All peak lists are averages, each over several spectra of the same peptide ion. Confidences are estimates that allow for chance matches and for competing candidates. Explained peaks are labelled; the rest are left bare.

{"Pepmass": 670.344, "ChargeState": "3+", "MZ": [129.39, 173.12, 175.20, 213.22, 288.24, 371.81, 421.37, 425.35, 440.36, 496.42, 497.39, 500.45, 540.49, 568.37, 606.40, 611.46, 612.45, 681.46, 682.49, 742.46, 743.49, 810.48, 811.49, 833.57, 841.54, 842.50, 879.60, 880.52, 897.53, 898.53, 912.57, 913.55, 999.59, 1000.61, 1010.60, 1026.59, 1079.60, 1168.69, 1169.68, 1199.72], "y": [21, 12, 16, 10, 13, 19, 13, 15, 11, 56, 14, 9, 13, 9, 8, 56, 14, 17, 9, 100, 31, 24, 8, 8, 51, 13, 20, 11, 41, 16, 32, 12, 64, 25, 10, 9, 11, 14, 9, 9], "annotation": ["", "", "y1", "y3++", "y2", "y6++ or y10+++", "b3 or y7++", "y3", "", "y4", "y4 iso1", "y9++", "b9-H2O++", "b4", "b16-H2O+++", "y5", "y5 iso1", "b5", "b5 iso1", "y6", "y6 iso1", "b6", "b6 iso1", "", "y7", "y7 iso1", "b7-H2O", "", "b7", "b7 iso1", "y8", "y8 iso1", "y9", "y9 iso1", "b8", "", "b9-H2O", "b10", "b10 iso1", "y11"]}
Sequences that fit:
  KYEFLESISAVMDAHLR (0.99)
Chemical formula: C90H141N23O27S | Bond coverage: 13 of 16

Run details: Sample: Zea mays. The experiment used HCD for fragmentation. Low-resolution MS/MS; allow 0.5 m/z on fragment masses.